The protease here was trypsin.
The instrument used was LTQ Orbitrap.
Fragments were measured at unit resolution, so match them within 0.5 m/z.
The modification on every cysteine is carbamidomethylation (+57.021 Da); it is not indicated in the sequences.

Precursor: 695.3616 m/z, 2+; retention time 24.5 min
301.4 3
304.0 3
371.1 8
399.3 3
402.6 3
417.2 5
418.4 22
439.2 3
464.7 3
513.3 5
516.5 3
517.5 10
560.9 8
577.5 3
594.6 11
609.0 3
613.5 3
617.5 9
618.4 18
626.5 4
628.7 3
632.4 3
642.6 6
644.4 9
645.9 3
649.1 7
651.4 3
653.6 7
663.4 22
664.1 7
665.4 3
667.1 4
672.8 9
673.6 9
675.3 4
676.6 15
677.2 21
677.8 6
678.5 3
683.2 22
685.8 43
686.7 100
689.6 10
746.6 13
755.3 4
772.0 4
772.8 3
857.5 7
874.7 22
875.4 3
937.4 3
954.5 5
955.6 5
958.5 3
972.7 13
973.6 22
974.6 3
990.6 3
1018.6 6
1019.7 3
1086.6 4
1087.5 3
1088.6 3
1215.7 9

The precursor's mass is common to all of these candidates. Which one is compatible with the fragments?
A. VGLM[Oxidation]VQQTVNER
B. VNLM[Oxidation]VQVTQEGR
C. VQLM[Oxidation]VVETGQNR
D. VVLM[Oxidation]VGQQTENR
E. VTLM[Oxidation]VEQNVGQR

Chosen: A (VGLM[Oxidation]VQQTVNER). Matched b and y ions per candidate: 17 for A, 3 for B, 6 for C, 4 for D and 4 for E.

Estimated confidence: very high
Marked peaks: b(4)-H2O at 399.3, b(4) at 417.2, y(3) at 418.4, b(5) at 516.5, y(4) at 517.5, y(9)++ at 560.9, y(10)++ at 617.5, y(5) at 618.4, b(6)-H2O at 626.5, b(6) at 644.4, y(11)++ at 645.9, precursor-H2O++ at 686.7, y(6) at 746.6, y(7)-NH3 at 857.5, y(7) at 874.7, b(9) at 972.7, y(8) at 973.6, y(8) iso1 at 974.6, b(10) at 1086.6, b(10) iso1 at 1087.5, b(11) at 1215.7